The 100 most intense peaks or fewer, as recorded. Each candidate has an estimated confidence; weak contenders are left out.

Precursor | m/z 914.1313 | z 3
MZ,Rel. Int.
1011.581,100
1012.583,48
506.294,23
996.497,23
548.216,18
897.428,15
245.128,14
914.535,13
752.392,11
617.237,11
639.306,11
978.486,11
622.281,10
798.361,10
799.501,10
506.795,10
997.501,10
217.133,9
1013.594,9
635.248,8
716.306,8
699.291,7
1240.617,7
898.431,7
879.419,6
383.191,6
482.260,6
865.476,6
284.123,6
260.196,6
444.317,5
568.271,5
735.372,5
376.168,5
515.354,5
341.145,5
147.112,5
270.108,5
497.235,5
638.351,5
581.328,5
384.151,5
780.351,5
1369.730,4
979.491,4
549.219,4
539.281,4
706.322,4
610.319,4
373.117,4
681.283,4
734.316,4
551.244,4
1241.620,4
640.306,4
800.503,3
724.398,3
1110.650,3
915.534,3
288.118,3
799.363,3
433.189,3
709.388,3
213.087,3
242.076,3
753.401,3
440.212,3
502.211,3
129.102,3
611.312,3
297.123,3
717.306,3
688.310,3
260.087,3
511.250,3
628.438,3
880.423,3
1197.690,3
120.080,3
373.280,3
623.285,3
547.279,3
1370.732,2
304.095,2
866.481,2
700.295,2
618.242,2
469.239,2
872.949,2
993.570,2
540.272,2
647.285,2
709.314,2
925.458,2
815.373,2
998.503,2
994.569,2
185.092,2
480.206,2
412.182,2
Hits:
  ASEAGPGEVVVPFMGDSVPDGNLAAILK [near certain, 99%]
Mods: none; Calculated mass: 2739.3789 Da; Explained intensity: 75%; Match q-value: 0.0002; Peptide ends: one end was not made by the enzyme
Fragment assignments: imm F 120.080; y1-H2O 129.102; y1 147.112; internal PD-CO 185.092; internal PD 213.087; internal PF-CO 217.133; internal GDS-H2O 242.076; internal PF 245.128; internal GDS 260.087; y2 260.196; b3-H2O 270.108; internal PGE 284.123; b3 288.118; internal MGD 304.095; b4-H2O 341.145; y3 373.280; internal PFM 376.168; internal PGEV 383.191; internal PDGN 384.151; internal PFMG 433.189; y4 444.317; internal PGEVV 482.260; internal PDGNL 497.235; y10 2+ 506.294; y10 2+ iso1 506.795; y5 515.354; internal PFMGD 548.216; internal PFMGD iso1 549.219; internal PDGNLA 568.271; internal PGEVVV 581.328; y6 628.438; internal PFMGDS 635.248; b8-H2O 681.283; b8 699.291; b8 iso1 700.295; b9-H2O 780.351; b9 798.361; b9 iso1 799.363; y8 799.501; y8 iso1 800.503; y17 2+ 872.949; b10-H2O 879.419; b10-H2O iso1 880.423; b10 897.428; b10 iso1 898.431; b11-H2O 978.486; b11-H2O iso1 979.491; y10-H2O 993.570; y10-H2O iso1 994.569; b11 996.497; b11 iso1 997.501; b11 iso2 998.503; y10 1011.581; y10 iso1 1012.583; y10 iso2 1013.594; y11 1110.650; y12 1197.690; b13 1240.617; b13 iso1 1241.620; y14 1369.730; y14 iso1 1370.732

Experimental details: The sample material stems from Marchantia polymorpha. Digestion: trypsin. Spectra were acquired by HCD fragmentation; the instrument was Orbitrap Exploris 480.